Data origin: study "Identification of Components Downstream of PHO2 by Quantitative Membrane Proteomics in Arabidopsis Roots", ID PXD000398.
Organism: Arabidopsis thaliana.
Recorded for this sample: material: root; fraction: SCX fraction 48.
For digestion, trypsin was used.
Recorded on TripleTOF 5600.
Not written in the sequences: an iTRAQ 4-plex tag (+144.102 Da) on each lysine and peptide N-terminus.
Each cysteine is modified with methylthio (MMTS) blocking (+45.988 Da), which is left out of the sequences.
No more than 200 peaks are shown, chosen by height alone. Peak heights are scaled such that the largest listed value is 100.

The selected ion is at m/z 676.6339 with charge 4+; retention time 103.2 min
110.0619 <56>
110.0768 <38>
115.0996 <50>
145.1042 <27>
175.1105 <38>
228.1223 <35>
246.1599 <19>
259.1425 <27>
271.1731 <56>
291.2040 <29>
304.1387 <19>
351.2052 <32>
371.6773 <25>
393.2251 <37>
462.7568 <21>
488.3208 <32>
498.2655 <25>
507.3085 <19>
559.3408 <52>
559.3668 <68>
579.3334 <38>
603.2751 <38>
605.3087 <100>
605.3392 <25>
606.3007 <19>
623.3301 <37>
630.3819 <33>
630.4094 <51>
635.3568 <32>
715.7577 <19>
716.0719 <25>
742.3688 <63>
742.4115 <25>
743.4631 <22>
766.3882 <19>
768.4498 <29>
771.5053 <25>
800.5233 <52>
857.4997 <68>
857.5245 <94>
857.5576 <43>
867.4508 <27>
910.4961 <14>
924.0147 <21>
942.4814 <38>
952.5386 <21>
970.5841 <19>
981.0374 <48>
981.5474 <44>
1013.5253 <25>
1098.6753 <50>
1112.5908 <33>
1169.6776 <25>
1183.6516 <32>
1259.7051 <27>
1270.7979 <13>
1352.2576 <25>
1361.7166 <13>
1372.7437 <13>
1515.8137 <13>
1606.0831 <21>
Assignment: TFPDHLSAVAHLTAGAIGGLAASLIR
Confidence in the match: 99%
Mods: only the fixed ones
Formula: C119[13C]3H199N34[15N]O34
Explained intensity: 46%
Bonds covered: 17 of 25
Residues whose order the peaks leave open: P3-D4, L6-S7, H11-T13, G15-A16, S23-R26
Ions assigned: 488.3208 (y4); 559.3668 (y5); 630.3819 (y6); 743.4631 (y7); 857.5245 (y9); 1098.6753 (y12); 1169.6776 (y13); 246.1599 (b1); 393.2251 (b2); 605.3087 (b4); 742.3688 (b5); 942.4814 (b7); 1013.5253 (b8); 1112.5908 (b9); 1183.6516 (b10); 867.4508 (b16^2); 924.0147 (b17^2); 635.3568 (b18^3); 981.0374 (b19^2); 271.1731 (y2-17); 498.2655 (b8-18^2); 1352.2576 (precursor^2); 981.5474 (b19^2 iso1)